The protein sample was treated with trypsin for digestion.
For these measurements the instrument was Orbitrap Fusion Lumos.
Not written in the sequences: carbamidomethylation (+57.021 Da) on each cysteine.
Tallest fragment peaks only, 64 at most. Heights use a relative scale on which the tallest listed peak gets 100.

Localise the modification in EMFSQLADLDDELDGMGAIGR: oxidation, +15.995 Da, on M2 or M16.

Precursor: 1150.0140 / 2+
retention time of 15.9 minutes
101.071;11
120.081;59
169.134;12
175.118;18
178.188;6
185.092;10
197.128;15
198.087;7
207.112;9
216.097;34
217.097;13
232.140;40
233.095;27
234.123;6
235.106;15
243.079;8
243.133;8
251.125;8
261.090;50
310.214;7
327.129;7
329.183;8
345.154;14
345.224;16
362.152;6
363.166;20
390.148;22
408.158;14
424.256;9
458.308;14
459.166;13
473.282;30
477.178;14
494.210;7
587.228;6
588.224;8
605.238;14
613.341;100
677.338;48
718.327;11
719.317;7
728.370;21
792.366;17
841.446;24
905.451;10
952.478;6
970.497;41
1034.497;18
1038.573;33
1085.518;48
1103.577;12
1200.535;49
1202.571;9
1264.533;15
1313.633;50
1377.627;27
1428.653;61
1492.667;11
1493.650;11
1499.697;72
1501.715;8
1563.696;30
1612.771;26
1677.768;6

Take b2 at 261.090, y7 at 677.338 and y15 at 1563.696: this evidence fits M16 and not M2. The site is M16: EMFSQLADLDDELDGM(ox)GAIGR.

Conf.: firm, 99%
Annotation: 101.071 immonium Q, 120.081 immonium F, 175.118 y1, 232.140 y2, 233.095 a2, 243.079 b2-H2O, 261.090 b2, 329.183 internal SQL, 345.154 internal FSQ-H2O, 345.224 y3, 363.166 internal FSQ, 390.148 b3-H2O, 408.158 b3, 473.282 y5, 477.178 b4-H2O, 494.210 internal MFSQ, 605.238 b5-H2O, 613.341 y7-CH4SO, 677.338 y7, 718.327 b6-H2O, 728.370 y8-CH4SO, 792.366 y8, 841.446 y9-CH4SO, 905.451 y9, 970.497 y10-CH4SO, 1034.497 y10, 1085.518 y11-CH4SO, 1264.533 y12, 1313.633 y13-CH4SO, 1377.627 y13, 1428.653 y14-CH4SO, 1492.667 y14, 1499.697 y15-CH4SO, 1563.696 y15, 1612.771 y16-CH4SO